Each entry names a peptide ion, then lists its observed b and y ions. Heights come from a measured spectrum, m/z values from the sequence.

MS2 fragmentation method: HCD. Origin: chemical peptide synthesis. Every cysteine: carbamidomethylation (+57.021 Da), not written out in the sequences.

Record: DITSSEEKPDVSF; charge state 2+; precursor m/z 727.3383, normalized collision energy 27
166.086 53 y1
229.118 72 b2
253.118 100 y2
330.166 41 b3
352.187 2 y3
417.198 5 b4
504.230 2 b5
519.243 3 y9++
551.749 2 b10++
564.266 29 y5
601.283 2 b11++
613.283 11 y11++
633.273 5 b6
644.799 4 b12++
692.361 18 y6
762.315 9 b7
821.404 24 y7
890.410 3 b8
950.447 20 y8
987.463 1 b9
1037.479 39 y9
1102.490 10 b10
1124.511 43 y10
1201.558 24 b11
1225.558 37 y11
1288.590 5 b12

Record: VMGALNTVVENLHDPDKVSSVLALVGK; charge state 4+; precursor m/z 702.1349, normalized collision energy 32
147.113 10 y1
204.134 41 y2
231.116 64 b2
244.166 2 y5++
288.138 53 b3
303.203 33 y3
359.175 20 b4
416.287 20 y4
472.259 5 b5
487.324 20 y5
522.295 4 y15+++
550.856 9 y11++
559.989 2 y16+++
586.302 3 b6
598.004 1 y17+++
600.408 23 y6
608.369 3 y12++
641.018 3 y18+++
656.895 44 y13++
674.041 11 y19+++
687.349 5 b7
699.476 8 y7
707.063 10 y20+++
714.409 14 y14++
740.746 13 y21+++
747.375 2 b14++
778.760 18 y22+++
782.938 21 y15++
786.508 14 y8
795.901 2 b15++
816.455 18 y23+++
835.112 1 b24+++
839.480 9 y16++
840.134 3 y24+++
859.141 21 y25+++
873.540 43 y9
885.486 2 b9
896.502 19 y17++
902.821 5 y26+++
917.462 2 b17++
961.023 42 y18++
966.996 2 b18++
972.609 13 y10
1010.557 100 y19++
1060.092 47 y20++
1100.704 5 y11
1110.615 32 y21++
1128.572 1 b11
1160.104 6 b22++
1167.637 26 y22++
1224.179 3 y23++
1312.783 17 y13
1427.810 5 y14
1564.869 4 y15
1791.996 1 y17

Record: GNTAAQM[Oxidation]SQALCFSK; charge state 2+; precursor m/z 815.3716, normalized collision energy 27
147.113 15 y1
172.072 15 b2
234.145 50 y2
273.119 40 b3
344.156 25 b4
381.213 50 y3
415.194 25 b5
541.244 100 y4
543.252 15 b6
608.278 30 y10++
643.797 25 y11++
654.328 35 y5
679.316 25 y12++
690.288 10 b7
725.365 55 y6
729.839 35 y13++
853.424 20 y7
940.456 90 y8
976.415 10 b10
1087.491 85 y9
1089.499 15 b11
1215.550 65 y10
1286.587 90 y11
1357.624 15 y12

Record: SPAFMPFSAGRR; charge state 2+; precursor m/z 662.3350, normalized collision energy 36
175.119 79 y1
185.092 48 b2
256.129 100 b3
395.720 28 y7++
403.198 49 b4
461.240 26 y8++
534.774 6 y9++
546.311 7 y5
570.293 6 y10++
618.819 33 y11++
790.432 80 y7
921.472 27 y8

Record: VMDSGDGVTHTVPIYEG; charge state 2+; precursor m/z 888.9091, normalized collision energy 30
205.082 22 y2
231.116 23 b2
346.143 17 b3
368.145 75 y3
433.175 4 b4
550.737 10 b11++
578.282 99 y5
648.798 19 b13++
761.313 9 b8
862.361 8 b9
999.420 18 b10
1016.505 6 y9
1100.468 64 b11
1172.595 10 y11
1199.536 100 b12
1296.589 10 b13
1344.643 7 y13
1409.673 54 b14
1546.702 8 y15
1572.736 10 b15

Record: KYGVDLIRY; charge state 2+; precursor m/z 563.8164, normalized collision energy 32
182.081 6 y1
292.166 8 b2
338.182 3 y2
349.187 2 b3
448.255 2 b4
451.266 4 y3
473.279 3 b8++
676.366 1 b6
679.377 19 y5
778.446 8 y6
789.451 1 b7
835.467 100 y7
998.531 82 y8

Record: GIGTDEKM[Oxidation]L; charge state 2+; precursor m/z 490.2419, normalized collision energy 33
132.102 9 y1
171.113 69 b2
228.134 16 b3
279.137 27 y2
329.182 4 b4
376.678 3 y6++
405.189 6 y7++
407.232 37 y3
424.695 3 b8++
444.209 2 b5
536.275 25 y4
573.251 2 b6
651.302 33 y5
701.346 6 b7
752.349 13 y6
809.371 100 y7
848.382 5 b8

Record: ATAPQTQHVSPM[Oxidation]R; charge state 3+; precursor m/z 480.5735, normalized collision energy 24
173.092 13 b2
419.207 2 y3
486.240 4 y8++
506.239 7 y4
550.269 5 y9++
598.796 100 y10++
605.308 3 y5
634.314 61 y11++
684.838 6 y12++
742.366 2 y6
971.473 1 y8

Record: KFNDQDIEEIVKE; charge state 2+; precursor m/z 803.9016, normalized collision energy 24
276.155 100 y2
375.224 37 y3
390.214 4 b3
488.308 12 y4
495.730 5 b8++
505.241 33 b4
560.251 24 b9++
616.793 14 b10++
617.350 8 y5
633.299 2 b5
666.320 7 y11++
730.375 5 b12++
739.854 11 y12++
746.393 10 y6
748.326 15 b6
859.477 10 y7
861.410 13 b7
974.504 6 y8
990.453 14 b8
1102.563 15 y9
1119.495 32 b9
1217.590 4 y10
1232.579 36 b10
1331.648 54 b11
1478.701 6 y12

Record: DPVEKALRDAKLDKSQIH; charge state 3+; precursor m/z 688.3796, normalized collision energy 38
156.077 100 y1
213.087 21 b2
269.161 13 y2
312.155 10 b3
441.198 4 b4
484.251 7 y4
520.298 2 y9++
612.346 8 y5
640.330 2 b6
668.883 6 b12++
712.404 3 y12++
726.396 2 b13++
727.373 3 y6
747.923 4 y13++
790.444 3 b14++
811.970 5 y14++
840.457 5 y7
876.492 9 y15++
909.515 4 b8
926.026 4 y16++
1223.674 2 b11
1336.758 2 b12

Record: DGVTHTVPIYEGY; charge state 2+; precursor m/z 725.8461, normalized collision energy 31
182.081 100 y1
239.103 79 y2
272.124 2 b3
355.677 2 b7++
368.145 12 y3
373.172 2 b4
404.203 24 b8++
460.745 3 b9++
510.231 14 b5
531.209 11 y4
542.277 4 b10++
611.278 36 b6
710.347 75 b7
741.345 13 y6
807.400 8 b8
920.484 50 b9
1083.547 15 b10
1212.589 9 b11
1269.611 5 b12

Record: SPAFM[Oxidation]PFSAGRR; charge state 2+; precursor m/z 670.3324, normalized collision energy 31
175.119 70 y1
185.092 32 b2
256.129 80 b3
395.720 31 y7++
403.198 46 b4
469.237 6 y8++
542.771 11 y9++
550.233 24 b5
578.290 6 y10++
583.277 4 b11++
626.816 15 y11++
693.379 5 y6
790.432 100 y7
937.467 11 y8
1165.546 14 b11

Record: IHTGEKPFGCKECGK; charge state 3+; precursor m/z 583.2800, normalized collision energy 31
147.113 3 y1
204.134 5 y2
251.150 58 b2
352.198 6 b3
364.165 8 y3
493.208 4 y4
538.262 2 b5
541.742 14 y9++
605.789 12 y10++
621.302 4 y5
666.357 2 b6
670.310 2 y11++
698.821 21 y12++
749.345 100 y13++
781.333 3 y6
801.364 2 b14++
817.874 5 y14++
838.355 9 y7
985.423 5 y8
1082.476 27 y9